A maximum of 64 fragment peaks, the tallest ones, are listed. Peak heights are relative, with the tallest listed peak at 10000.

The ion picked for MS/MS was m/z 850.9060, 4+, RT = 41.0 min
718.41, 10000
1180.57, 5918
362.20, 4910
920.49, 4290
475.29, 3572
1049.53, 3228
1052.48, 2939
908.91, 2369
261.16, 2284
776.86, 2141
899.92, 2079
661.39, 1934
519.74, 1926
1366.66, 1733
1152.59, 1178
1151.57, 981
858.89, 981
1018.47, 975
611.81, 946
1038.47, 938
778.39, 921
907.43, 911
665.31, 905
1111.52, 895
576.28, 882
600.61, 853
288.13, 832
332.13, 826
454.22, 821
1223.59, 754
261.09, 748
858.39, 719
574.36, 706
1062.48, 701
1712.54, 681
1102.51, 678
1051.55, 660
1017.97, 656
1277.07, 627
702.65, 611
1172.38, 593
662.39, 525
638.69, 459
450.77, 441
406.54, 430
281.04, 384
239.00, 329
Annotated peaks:
261.09 EM internal
261.16 y2
332.13 MEA internal
362.20 y3
454.22 b7(2+)
475.29 y4
519.74 b8(2+)
574.36 y5
576.28 b9(2+)
611.81 b10(2+)
661.39 y6
665.31 b5
718.41 y7
776.86 b13(2+)
778.39 b6
858.39 b14(2+)
858.89 b14(2+)+i
899.92 b15-H2O(2+)
907.43 b7
908.91 b15(2+)
920.49 y9
1017.97 b17(2+)
1018.47 b17(2+)+i
1038.47 b8
1049.53 y10
1052.48 b18-H2O(2+)
1102.51 b19-NH3(2+)
1151.57 b9
1180.57 y11
1366.66 y13
First choice: RQNEHLEMIASENYTFASVMEAMGSVLTNK
Conf.: very strong
Theoretical neutral mass: 3399.5897 Da; Error: +1.5 ppm; Bond coverage: 19 of 29; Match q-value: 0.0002; Protein match: Serine hydroxymethyltransferase (glyA, P56089); Precursor neutral mass: 3399.595 Da; Order not shown by the fragments: R1-H5, S11-N13, F16-A17, S18-V19, A22-M23, N29-K30

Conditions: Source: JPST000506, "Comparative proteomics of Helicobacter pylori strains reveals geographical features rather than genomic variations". The sample: organism: Helicobacter pylori. Digestion: trypsin.